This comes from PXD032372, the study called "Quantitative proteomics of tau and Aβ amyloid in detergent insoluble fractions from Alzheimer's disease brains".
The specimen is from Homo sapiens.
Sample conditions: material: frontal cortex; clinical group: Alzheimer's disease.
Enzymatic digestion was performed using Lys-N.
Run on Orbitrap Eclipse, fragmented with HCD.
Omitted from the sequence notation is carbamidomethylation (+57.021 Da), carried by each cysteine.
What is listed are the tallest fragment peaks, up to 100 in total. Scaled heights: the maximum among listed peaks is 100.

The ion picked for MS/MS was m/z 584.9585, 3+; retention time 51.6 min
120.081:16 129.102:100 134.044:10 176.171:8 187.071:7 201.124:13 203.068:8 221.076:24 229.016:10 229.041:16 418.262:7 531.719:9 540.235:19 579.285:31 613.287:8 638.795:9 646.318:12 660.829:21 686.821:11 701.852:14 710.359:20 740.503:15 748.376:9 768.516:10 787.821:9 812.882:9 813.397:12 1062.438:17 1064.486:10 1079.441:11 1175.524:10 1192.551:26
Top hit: KEDRYEEEIKVLSD (0.99)
Mods: none
Molecular formula: C75H121N19O29
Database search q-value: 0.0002
Protein match: Tropomyosin alpha-1 chain (TPM1, P09493)
Residues: 217-230
Observed mass: 1751.854 Da
Residues whose order the peaks leave open: D3-E8
Marked peaks:
m/z 134.044: y1
m/z 201.124: internal-LS
m/z 203.068: y2-H2O
m/z 221.076: y2
m/z 531.719: b8-NH3²⁺
m/z 540.235: b8²⁺
m/z 579.285: precursor-NH3³⁺
m/z 660.829: b10²⁺
m/z 701.852: b11-NH3²⁺
m/z 710.359: b11²⁺
m/z 748.376: y12²⁺
m/z 812.882: y13²⁺
m/z 1062.438: b8-NH3
m/z 1175.524: b9-NH3
m/z 1192.551: b9